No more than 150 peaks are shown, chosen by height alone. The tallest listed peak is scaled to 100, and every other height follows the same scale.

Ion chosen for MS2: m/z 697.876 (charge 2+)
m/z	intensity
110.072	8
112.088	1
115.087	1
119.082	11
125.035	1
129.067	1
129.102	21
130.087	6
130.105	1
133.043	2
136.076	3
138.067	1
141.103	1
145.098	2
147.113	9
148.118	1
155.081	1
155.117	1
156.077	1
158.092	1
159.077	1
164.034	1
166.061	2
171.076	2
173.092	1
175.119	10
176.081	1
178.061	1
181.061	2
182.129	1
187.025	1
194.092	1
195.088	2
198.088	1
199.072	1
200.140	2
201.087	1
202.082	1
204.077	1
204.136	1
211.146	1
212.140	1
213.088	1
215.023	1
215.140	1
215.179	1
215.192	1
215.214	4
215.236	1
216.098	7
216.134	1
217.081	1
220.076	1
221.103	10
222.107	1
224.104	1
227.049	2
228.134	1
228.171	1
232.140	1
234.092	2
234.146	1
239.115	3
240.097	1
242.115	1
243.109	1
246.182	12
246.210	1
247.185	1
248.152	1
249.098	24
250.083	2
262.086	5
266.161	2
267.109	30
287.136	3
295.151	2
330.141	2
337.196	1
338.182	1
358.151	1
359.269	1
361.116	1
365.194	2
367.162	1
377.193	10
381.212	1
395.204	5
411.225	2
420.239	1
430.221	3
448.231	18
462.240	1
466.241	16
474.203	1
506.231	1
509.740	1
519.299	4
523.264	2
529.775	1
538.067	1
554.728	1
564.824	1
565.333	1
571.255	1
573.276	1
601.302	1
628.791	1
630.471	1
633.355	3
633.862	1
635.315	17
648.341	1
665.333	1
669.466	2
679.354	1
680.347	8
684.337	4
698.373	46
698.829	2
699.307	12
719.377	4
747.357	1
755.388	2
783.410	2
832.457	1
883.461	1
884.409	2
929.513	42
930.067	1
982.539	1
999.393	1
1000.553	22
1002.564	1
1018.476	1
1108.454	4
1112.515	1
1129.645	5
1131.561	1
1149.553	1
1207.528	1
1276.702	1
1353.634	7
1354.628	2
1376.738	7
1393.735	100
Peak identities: {"147.113": "y(1)", "246.182": "y(2)", "359.269": "y(3)", "519.299": "y(4)", "648.341": "y(5)", "719.377": "y(6)", "832.457": "y(7)", "929.513": "y(8)", "1000.553": "y(9)", "564.824": "y(10)(2+)", "633.355": "y(11)(2+)", "267.109": "b(2)", "395.204": "b(3)", "466.241": "b(4)", "129.102": "y(1)-H2O", "130.087": "y(1)-NH3", "228.171": "y(2)-H2O", "982.539": "y(9)-H2O", "249.098": "b(2)-H2O", "377.193": "b(3)-H2O", "448.231": "b(4)-H2O", "430.221": "b(8)-NH3(2+)", "1018.476": "b(9)-H2O", "509.740": "b(9)-H2O(2+)", "1131.561": "b(10)-H2O", "239.115": "a(2)", "173.092": "int AE-CO", "200.140": "int KA", "201.087": "int AE", "211.146": "int PI", "266.161": "int HK", "337.196": "int HKA", "361.116": "int AEC[+57.0215]", "411.225": "int PIAE", "474.203": "int IAEC[+57.0215]", "571.255": "int PIAEC[+57.0215]", "684.337": "int PIAEC[+57.0215]L", "110.072": "H immonium", "133.043": "C(cam) immonium", "130.105": "y(1)-H2O+i", "148.118": "y(1)+i", "247.185": "y(2)+i", "633.862": "y(11)(2+)+i"}
Ranked matches:
  EHKAPIAEC[+57.0215]LVK, probability 0.99
Modifications: carbamidomethylation on C9
Matched intensity: 44%
Backbone bonds with an ion: 11 of 11
Protein: NADP-dependent glyceraldehyde-3-phosphate dehydrogenase (LOC100834031, A0A0Q3IDB3)
Location: 90-101
Protein's organism: Brachypodium distachyon
Observed mass: 1393.737 Da

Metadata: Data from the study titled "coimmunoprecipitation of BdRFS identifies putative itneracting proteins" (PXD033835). The sample derives from Brachypodium distachyon. Conditions of this sample: material: leaf; health: healthy; extract: co-immunoprecipitation eluate, in-gel trypsin digest. Proteins were subjected to digestion with trypsin. Spectra were acquired on Q Exactive HF. The peak lists were processed by MaxQuant, which moves fragments of known charge to their 1+ m/z.